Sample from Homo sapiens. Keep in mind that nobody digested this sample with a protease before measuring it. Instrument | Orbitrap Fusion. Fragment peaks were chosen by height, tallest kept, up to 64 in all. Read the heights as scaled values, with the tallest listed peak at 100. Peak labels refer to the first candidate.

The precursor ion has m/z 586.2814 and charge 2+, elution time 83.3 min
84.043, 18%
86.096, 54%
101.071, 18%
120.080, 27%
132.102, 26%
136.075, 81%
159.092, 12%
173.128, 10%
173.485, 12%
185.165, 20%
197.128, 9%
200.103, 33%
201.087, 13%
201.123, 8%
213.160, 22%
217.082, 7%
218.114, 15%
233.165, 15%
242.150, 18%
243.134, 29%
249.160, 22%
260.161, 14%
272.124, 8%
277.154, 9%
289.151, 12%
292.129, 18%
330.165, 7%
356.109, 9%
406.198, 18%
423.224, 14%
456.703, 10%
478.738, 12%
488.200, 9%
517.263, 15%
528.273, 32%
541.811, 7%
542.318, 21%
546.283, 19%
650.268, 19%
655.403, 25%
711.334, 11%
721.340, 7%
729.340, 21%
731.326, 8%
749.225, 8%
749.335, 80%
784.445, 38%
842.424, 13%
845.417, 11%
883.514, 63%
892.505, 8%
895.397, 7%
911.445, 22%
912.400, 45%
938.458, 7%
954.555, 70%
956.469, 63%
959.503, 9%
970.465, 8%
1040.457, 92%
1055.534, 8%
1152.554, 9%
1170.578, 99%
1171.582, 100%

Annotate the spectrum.
132.102 is y1 +L, 260.161 is y2 +Q, 423.224 is y3 +Y, 895.397 is y7, 277.154 is b2 +YL, 406.198 is b3 +E, 650.268 is b5 +ED, 749.335 is b6 +V, 912.400 is b7 +Y, 1040.457 is b8 +Q, 242.150 is y2-H2O, 243.134 is y2-NH3, 731.326 is b6-H2O, 249.160 is a2, 721.340 is a6, 84.043 is immonium E-H2O, 86.096 is immonium L/I, 101.071 is immonium Q, 136.075 is immonium Y

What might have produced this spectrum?
#1 YLEEDVYQL [0.99]
Looks chimeric with: VLLSEIEVAQA, charge 2, m/z 586.33; its peaks: 213.160 is b2, 218.114 is y2, 289.151 is y3, 517.263 is y5, 542.318 is b5, 655.403 is b6, 784.445 is b7, 883.514 is b8, 954.555 is b9, 959.503 is y9